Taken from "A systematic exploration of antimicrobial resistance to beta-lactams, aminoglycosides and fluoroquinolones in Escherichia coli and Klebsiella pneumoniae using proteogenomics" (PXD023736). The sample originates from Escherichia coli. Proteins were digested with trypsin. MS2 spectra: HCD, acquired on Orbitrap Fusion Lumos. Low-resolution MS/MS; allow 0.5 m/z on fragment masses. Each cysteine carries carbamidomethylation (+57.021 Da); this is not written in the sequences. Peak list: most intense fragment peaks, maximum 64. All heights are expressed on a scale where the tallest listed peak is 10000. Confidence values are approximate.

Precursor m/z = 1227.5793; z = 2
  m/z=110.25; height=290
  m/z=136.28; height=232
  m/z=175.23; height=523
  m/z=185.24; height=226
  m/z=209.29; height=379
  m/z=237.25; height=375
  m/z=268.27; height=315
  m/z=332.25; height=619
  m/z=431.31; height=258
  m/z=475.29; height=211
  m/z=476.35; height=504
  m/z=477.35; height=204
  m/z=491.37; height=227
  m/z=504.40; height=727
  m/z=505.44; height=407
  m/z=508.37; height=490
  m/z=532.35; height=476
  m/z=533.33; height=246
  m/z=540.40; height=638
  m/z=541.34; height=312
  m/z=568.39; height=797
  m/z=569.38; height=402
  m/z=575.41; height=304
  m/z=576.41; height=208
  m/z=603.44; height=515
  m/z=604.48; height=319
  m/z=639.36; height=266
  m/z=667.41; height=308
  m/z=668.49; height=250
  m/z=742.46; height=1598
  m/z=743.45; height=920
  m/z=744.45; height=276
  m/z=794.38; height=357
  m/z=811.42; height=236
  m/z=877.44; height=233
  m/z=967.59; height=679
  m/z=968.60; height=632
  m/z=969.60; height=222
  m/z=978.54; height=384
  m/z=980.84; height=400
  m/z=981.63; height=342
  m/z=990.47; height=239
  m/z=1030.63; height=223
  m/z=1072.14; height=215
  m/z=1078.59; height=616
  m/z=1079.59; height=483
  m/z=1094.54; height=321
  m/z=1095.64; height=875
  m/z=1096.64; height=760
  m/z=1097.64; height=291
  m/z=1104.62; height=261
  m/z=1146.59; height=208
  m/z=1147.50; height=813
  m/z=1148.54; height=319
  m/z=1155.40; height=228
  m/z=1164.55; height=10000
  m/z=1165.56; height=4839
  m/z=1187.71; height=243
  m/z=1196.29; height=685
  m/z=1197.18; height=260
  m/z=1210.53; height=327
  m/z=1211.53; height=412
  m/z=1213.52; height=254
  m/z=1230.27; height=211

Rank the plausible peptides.
ALM[+15.9949]VHVGGDNM[+15.9949]SDQPKPLGGGGER
Conf.: almost certain, 99%
Not ruled out: none close

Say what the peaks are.
immonium H = 110.25, y1+ = 175.23, b2+ = 185.24, b3+ = 332.25, b4+ = 431.31, y5+ = 475.29, y6+ = 532.35, a5+ = 540.40, b5+ = 568.39, b5+ isotope = 569.38, a6+ = 639.36, b6+ = 667.41, y8+ = 742.46, y8+ isotope = 743.45, y10+ = 967.59, y11-NH3+ = 1078.59, y11-NH3+ isotope = 1079.59, y11+ = 1095.64, y11+ isotope = 1096.64

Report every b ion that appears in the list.
b2, b3, b4, b5 and b6.

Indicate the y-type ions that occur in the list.
y1, y5, y6, y8, y10 and y11.

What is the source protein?
Superoxide dismutase [Cu-Zn] (sodC, P0AGD2), residues 143 to 166.

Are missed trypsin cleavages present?
None were missed.